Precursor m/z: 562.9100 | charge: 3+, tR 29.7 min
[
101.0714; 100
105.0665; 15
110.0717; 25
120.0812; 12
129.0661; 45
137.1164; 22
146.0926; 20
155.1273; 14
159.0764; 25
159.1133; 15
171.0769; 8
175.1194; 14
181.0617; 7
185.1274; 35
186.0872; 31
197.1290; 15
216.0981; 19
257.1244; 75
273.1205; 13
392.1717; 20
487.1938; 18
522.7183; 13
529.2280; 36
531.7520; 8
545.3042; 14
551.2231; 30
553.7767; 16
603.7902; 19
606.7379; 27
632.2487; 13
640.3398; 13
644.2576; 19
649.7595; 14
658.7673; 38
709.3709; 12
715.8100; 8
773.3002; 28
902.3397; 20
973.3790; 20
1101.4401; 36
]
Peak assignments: 101.0714: a(2), 110.0717: immonium H, 129.0661: b(2), 175.1194: y(1), 186.0872: internal GQ, 257.1244: b(3), 392.1717: y(3), 487.1938: y(8)++, 529.2280: y(4), 551.2231: y(10)++, 606.7379: y(11)-H2O++, 644.2576: y(5), 773.3002: y(6), 902.3397: y(7), 973.3790: y(8), 1101.4401: y(10)
Putative peptide: AGQLSQ[Deamidated]GAAEEDHGC[Carbamidomethyl]R
P(correct): 70%
Competing matches: AGQ[Deamidated]LSQGAAEEDHGC[Carbamidomethyl]R (confidence 20%); AGQLSQGAAEEDHGC[Carbamidomethyl]R at M+1 (confidence 5%)
From protein: C-type mannose receptor 2 (MRC2, Q9UBG0)
Location: 507-522
Protein's organism: Homo sapiens

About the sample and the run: The biological material was derived from Homo sapiens. Peptides were produced with trypsin as the protease. The technique used to fragment the peptides was HCD.